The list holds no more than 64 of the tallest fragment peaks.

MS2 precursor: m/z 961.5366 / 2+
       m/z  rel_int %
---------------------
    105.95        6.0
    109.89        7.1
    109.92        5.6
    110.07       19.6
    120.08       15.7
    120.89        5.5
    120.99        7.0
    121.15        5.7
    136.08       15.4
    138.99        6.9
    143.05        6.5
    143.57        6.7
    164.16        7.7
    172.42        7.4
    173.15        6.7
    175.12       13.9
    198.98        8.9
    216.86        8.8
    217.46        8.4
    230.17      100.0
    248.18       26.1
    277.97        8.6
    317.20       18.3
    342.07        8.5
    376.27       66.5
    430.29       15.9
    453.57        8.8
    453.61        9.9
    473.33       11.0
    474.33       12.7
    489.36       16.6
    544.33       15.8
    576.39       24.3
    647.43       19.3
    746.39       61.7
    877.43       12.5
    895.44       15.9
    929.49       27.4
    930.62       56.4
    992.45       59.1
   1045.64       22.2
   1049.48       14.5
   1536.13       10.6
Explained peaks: 376.27 [y1]; 489.36 [y2]; 576.39 [y3]; 647.43 [y4]; 930.62 [y7]; 1045.64 [y8]; 317.20 [b1]; 430.29 [b2]; 544.33 [b3]; 746.39 [b5]; 877.43 [b6]; 992.45 [b7]; 1049.48 [b8]; 230.17 [cleaved tag]
Match: (tmt)-SLNSDMDGILASLK(tmt)
Estimated confidence: 0.99
Other candidates: none in contention
Modifications: a TMT 6/10/11-plex tag on the N-terminus and a TMT 6/10/11-plex tag on K14
Theoretical neutral mass: 1921.0596 Da
Mass error: -0.5 ppm
Bonds covered: 11 of 13
Residues the ladder does not order: S4-D5

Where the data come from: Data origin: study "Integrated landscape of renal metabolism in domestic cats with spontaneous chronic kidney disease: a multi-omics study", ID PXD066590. The sample material stems from Felis catus. Recorded for this sample: material: kidney cortex. enzyme=trypsin. Run on Orbitrap Fusion Lumos.